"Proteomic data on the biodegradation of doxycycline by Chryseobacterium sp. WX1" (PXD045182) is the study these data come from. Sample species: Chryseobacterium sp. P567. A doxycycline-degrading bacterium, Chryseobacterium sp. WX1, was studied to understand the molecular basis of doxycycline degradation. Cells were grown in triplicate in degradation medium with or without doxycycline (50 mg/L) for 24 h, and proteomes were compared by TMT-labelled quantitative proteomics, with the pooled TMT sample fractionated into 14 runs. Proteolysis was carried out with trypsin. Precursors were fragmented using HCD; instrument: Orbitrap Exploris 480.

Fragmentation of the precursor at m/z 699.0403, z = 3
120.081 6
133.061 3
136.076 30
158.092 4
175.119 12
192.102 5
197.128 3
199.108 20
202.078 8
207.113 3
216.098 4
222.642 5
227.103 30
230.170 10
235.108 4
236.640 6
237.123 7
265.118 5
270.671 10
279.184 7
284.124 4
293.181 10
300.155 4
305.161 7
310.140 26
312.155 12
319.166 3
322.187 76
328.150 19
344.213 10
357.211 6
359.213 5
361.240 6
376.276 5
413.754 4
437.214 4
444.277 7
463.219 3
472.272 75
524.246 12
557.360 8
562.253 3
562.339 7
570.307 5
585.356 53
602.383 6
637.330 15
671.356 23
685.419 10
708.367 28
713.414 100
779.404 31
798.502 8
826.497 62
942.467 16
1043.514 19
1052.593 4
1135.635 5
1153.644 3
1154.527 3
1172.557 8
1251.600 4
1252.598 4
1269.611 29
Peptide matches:
- [TMT6plex]-NQIQLPETYAALSDFR, probability 99%
Formula: C91[13C]4H148N23[15N]O29 | Monoisotopic mass: 2094.0949 Da | Backbone bonds with an ion: 15 of 15 | Observed mass: 2094.099 Da
Assigned peaks: 120.081: imm(F), 136.076: imm(Y), 158.092: y1-NH3, 175.119: y1, 199.108: internal PE-CO, 207.113: internal YA-CO, 227.103: internal PE, 230.170: tag ion, 235.108: internal YA, 237.123: internal TY-CO, 265.118: internal TY, 305.161: y2-NH3, 310.140: internal PET-H2O, 319.166: y5 2+, 322.187: y2, 328.150: internal PET, 344.213: b1, 437.214: y3, 444.277: a2, 463.219: internal LSDF, 472.272: b2, 524.246: y4, 557.360: a3, 562.253: internal PETYA, 585.356: b3, 637.330: y5, 685.419: a4, 708.367: y6, 713.414: b4, 779.404: y7, 798.502: a5, 826.497: b5, 942.467: y8, 1043.514: y9, 1052.593: b7, 1135.635: b8-H2O, 1153.644: b8, 1172.557: y10, 1251.600: y11-H2O, 1252.598: y11-H2O 13C, 1269.611: y11